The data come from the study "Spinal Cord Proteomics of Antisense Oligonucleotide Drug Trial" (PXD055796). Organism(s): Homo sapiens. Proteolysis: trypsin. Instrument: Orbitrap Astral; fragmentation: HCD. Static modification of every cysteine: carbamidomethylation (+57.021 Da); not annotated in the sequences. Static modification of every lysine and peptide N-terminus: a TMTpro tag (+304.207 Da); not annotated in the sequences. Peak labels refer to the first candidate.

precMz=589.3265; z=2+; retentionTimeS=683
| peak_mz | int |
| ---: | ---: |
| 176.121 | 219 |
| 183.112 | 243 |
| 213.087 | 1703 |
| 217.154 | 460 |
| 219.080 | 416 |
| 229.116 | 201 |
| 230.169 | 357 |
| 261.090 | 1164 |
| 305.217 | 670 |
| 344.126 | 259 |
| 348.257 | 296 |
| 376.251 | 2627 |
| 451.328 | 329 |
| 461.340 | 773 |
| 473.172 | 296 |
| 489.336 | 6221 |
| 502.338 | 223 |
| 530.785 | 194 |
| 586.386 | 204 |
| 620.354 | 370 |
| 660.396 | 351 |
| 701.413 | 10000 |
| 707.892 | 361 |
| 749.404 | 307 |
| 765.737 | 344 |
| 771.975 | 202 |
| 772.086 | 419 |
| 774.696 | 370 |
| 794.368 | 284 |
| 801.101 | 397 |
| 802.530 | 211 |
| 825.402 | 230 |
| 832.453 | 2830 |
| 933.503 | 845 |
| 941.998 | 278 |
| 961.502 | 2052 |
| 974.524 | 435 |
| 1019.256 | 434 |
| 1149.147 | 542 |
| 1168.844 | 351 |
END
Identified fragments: y2 217.154, b1 376.251, b2 489.336, b3 586.386, b4 701.413, b5 832.453, b6 961.502, a1 348.257, a2 461.340, a6 933.503, internal PD 213.087, internal EV 229.116, internal ME 261.090, internal PDM 344.126, internal PDME 473.172
What it could be: {"ALPDMEVV": 0.99}
Monoisotopic mass: 1176.6385 Da
Precursor mass error: -0.0 ppm
Source protein: Cytoplasmic dynein 1 heavy chain 1 (DYNC1H1, Q14204)
Species: Homo sapiens
Measured neutral mass: 1176.638 Da
Specificity: one end was not made by the enzyme
Residues the ladder does not order: none